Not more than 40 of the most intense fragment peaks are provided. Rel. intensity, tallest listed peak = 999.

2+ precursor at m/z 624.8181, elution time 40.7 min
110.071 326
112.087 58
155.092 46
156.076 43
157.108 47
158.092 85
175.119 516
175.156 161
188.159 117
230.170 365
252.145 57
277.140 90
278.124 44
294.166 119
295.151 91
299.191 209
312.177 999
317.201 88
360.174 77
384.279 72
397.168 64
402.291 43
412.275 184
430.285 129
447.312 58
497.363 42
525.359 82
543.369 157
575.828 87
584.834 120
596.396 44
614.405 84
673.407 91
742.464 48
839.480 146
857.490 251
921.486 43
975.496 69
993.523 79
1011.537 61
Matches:
1. (tmt)-S(ph)LIAQDHR [0.99]
Elemental formula: C47[13C]4H87N15[15N]O18P
Calculated mass: 1247.6226 Da
Bonds covered: 3 of 7
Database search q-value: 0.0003
Source protein: Rho guanine nucleotide exchange factor 10 (ARHGEF10, O15013)
Taxon: Homo sapiens
Precursor neutral mass: 1247.622 Da
Order not shown by the fragments: L2-D6
Peak annotations: y1 175.119, y2 312.177, b1 397.168, y1-H2O 157.108, y1-NH3 158.092, y2-H2O 294.166, y2-NH3 295.151, b2-H3PO4 412.275, b3-H3PO4 525.359, b4-H3PO4 596.396, b6-H3PO4 839.480, parent-H3PO4++ 575.828, H immonium 110.071, R-NH3 immonium 112.087, cleaved tag 230.170

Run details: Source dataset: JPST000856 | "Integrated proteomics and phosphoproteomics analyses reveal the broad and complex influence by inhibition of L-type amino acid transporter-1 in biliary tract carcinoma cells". Species of origin: Homo sapiens. Recorded for this sample: strain: KKU-213; material: biliary tract cancer cells; extract: IMAC phosphopeptide enrichment. Proteins were subjected to digestion with trypsin. The mass spectrometer was Q Exactive.